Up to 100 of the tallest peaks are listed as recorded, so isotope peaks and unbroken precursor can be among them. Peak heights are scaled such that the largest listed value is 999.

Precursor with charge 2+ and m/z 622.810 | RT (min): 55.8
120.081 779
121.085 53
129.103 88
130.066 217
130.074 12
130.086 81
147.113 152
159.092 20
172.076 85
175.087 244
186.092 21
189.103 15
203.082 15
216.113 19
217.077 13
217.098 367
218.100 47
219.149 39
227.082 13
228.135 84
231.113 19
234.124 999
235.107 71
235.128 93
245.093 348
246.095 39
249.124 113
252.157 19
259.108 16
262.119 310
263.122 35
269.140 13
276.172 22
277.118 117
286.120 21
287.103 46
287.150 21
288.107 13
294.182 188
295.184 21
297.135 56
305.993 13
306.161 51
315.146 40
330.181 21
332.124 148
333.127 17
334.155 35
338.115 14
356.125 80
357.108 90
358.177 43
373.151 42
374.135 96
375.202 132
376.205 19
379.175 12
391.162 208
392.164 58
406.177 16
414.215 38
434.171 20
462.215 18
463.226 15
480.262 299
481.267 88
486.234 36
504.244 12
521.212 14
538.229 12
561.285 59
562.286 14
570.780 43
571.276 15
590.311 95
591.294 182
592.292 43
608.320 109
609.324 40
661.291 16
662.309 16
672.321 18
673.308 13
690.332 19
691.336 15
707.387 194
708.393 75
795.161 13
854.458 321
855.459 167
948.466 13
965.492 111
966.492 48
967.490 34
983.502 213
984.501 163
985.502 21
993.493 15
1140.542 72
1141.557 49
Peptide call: NFEFVQWFK
Probability: 99%
Monoisotopic mass: 1243.6026 Da | Share of listed intensity explained: 75% | Cleavages seen: 7 of 8 | Order not shown by the fragments: N1-F2
Fragment ions: 120.08: immonium F, 121.09: immonium F isotope, 129.10: y1-H2O, 130.09: y1-NH3, 147.11: y1, 159.09: immonium W, 228.14: int(VQ), 234.12: a2, 235.13: a2 isotope, 245.09: b2-NH3, 246.10: b2-NH3 isotope, 249.12: int(FE-CO), 259.11: int(FE-H2O), 262.12: b2, 263.12: b2 isotope, 276.17: y2-H2O, 277.12: int(FE), 287.15: int(QW-CO), 294.18: y2, 295.18: y2 isotope, 306.16: int(WF-CO), 315.15: int(QW), 334.16: int(WF), 373.15: b3-H2O, 374.14: b3-NH3, 375.20: int(FVQ), 376.21: int(FVQ) isotope, 391.16: b3, 392.16: b3 isotope, 414.22: int(VQW), 462.22: int(QWF), 480.26: y3, 481.27: y3 isotope, 504.24: int(EFVQ), 538.23: b4, 561.29: int(FVQW), 562.29: int(FVQW) isotope, 590.31: y4-H2O, 591.29: y4-NH3, 592.29: y4-NH3 isotope, 608.32: y4, 609.32: y4 isotope, 707.39: y5, 708.39: y5 isotope, 854.46: y6, 855.46: y6 isotope, 965.49: y7-H2O, 966.49: y7-H2O isotope, 967.49: y7-H2O 2nd isotope, 983.50: y7, 984.50: y7 isotope, 985.50: y7 2nd isotope

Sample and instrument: Organism: Homo sapiens. Fragmentation used: HCD.